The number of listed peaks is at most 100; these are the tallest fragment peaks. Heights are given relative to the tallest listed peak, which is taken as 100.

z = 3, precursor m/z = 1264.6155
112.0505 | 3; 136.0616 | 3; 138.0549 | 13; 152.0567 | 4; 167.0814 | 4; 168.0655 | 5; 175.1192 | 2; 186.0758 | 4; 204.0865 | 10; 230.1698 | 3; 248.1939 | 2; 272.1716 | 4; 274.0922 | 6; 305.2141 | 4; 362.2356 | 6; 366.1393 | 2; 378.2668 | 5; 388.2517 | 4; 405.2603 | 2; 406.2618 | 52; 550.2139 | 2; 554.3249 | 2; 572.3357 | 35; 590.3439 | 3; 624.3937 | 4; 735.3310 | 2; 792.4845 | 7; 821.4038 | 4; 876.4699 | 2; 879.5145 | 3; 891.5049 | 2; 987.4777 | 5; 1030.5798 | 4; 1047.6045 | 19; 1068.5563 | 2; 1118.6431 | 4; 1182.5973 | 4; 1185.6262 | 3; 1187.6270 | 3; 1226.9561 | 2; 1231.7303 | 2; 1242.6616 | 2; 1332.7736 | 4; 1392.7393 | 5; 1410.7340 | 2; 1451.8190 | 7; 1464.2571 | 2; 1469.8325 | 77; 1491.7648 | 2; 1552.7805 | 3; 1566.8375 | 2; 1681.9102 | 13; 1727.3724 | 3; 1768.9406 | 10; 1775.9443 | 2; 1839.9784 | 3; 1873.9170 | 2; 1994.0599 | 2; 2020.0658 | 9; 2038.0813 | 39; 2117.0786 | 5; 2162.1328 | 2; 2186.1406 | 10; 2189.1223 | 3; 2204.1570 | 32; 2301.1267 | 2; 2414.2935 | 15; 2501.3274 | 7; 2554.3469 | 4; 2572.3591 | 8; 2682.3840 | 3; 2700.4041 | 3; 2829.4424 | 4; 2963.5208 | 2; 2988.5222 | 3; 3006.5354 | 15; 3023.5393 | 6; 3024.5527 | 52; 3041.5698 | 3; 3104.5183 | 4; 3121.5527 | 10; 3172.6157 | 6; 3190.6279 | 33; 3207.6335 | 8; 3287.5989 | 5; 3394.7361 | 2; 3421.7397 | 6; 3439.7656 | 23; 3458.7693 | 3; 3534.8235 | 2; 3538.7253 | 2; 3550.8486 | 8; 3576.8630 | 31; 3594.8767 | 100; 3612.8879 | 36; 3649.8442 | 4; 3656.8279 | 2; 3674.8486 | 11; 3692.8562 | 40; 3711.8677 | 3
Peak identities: {"175.1192": "y1 +R", "272.1716": "y2 +P", "624.3937": "y5 +PVR", "792.4845": "y7 +PA", "879.5145": "y8 +S", "1047.6045": "y10 +PA", "1118.6431": "y11 +A", "1231.7303": "y12 +L", "1332.7736": "y13 +T", "1469.8325": "y14 +H", "1681.9102": "y16 +PN[Deamidated]", "1768.9406": "y17 +S", "1839.9784": "y18 +A", "406.2618": "b1 +[TMTpro]-T", "590.3439": "b3 +PS", "1030.5798": "y10-NH3", "1451.8190": "y14-H2O", "1566.8375": "y15-H2O", "876.4699": "y17-NH3++", "2020.0658": "y20-H3PO4", "2204.1570": "y22-H3PO4", "2414.2935": "y24-H3PO4", "3104.5183": "y30-H3PO4", "572.3357": "b3-H2O", "1182.5973": "b9-H3PO4", "1392.7393": "b11-H3PO4", "378.2668": "a1", "305.2141": "whole tag"}
First choice: [TMTpro]-TPSPPEEAS[Phospho]PLPSPT[Phospho]ASPN[Deamidated]HTLAPASPAPVRPR
Est. probability: 90%
Could also be: nothing close
Molecular formula: C154[13C]7H258N42[15N]2O57P2
Theoretical neutral mass: 3790.8293 Da
Cleavages seen: 15 of 32
Measured neutral mass: 3790.825 Da

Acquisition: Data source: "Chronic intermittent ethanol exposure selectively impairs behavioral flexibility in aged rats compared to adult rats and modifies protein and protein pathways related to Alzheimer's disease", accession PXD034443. The sample was sourced from Rattus norvegicus. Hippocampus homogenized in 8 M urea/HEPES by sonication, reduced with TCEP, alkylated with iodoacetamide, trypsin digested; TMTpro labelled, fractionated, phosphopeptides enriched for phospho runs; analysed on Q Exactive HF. Recorded for this sample: material: hippocampus; time: young adult (8 weeks old at start); extract: phosphopeptide enrichment; tmt mix: ethanol gavage and water gavage rats; fraction: 10. The protease used was trypsin. Source instrument: Q Exactive HF.